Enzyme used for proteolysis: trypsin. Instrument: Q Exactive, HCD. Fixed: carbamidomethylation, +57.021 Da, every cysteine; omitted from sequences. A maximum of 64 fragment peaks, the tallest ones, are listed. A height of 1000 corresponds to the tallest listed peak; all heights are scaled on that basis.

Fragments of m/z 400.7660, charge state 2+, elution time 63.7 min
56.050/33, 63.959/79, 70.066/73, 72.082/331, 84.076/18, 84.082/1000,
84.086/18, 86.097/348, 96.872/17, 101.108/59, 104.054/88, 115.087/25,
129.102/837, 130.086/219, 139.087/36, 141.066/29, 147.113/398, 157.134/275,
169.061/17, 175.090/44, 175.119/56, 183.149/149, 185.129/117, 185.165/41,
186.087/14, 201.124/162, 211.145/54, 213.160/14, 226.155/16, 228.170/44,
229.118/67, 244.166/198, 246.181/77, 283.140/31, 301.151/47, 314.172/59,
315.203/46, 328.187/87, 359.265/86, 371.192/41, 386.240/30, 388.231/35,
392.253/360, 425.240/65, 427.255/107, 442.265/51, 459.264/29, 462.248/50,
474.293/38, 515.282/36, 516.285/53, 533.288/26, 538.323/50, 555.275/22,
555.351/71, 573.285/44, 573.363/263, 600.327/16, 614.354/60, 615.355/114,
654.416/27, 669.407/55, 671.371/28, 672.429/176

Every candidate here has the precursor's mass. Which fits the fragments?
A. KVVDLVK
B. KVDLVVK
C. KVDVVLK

A fits best. Matched b and y ions per candidate: 10 for A, 7 for B and 7 for C.

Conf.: 99%
Ion assignments: y1 (147.113), y2 (246.181), y3 (359.265), y4 (474.293), y5 (573.363), y6 (672.429), b2 (228.170), b4 (442.265), b5 (555.351), b6 (654.416), y1-18 (129.102), y1-17 (130.086), b2-17 (211.145), b4-17 (425.240), b5-17 (538.323), a1 (101.108), precursor-17^2 (392.253), int VVD (314.172), int VDL (328.187), int VVDL (427.255), imm(V) (72.082), imm(K-17) (84.082), imm(L/I) (86.097)